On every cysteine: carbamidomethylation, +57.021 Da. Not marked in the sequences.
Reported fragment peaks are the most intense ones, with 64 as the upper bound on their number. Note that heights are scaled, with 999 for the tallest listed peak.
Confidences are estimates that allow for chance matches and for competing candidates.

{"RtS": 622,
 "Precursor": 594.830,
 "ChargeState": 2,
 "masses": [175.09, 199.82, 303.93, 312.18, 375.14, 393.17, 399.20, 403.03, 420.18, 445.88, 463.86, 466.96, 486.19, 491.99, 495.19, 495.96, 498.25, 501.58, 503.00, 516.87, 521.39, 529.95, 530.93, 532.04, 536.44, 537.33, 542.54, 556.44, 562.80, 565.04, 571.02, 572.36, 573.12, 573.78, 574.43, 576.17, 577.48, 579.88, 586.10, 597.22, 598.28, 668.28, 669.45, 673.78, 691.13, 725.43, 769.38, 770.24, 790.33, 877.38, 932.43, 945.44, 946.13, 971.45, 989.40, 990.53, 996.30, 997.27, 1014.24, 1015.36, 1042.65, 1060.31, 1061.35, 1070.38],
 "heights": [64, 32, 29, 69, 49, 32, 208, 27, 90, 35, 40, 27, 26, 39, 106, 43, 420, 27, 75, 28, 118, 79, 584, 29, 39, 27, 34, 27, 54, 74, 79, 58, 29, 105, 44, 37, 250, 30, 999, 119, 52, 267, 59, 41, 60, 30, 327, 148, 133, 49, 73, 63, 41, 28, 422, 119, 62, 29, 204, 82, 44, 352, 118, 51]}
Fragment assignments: 175.09 is y1; 312.18 is y2; 399.20 is y3; 403.03 is b4-17; 420.18 is b4; 495.19 is y9^2; 498.25 is y4; 530.93 is y10^2; 586.10 is precursor-18^2; 597.22 is y5; 598.28 is y5 isotope; 668.28 is y6; 669.45 is y6 isotope; 769.38 is y7; 770.24 is y7 isotope; 790.33 is b8; 877.38 is b9; 932.43 is y8; 971.45 is y9-18; 989.40 is y9; 990.53 is y9 isotope; 1060.31 is y10; 1061.35 is y10 isotope
Best match: KAGYTAVVSHR, 0.99
Elemental formula: C52H85N17O15
Cleavages seen: 10 of 10
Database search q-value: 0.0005
Organism: Trichococcus patagoniensis
Measured neutral mass: 1187.645 Da

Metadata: Source species: Trichococcus patagoniensis. Protein digestion was performed with trypsin. Tandem mass spectra were obtained on LTQ Orbitrap by means of CID fragmentation. MS2 resolution: low (0.5 m/z tolerance).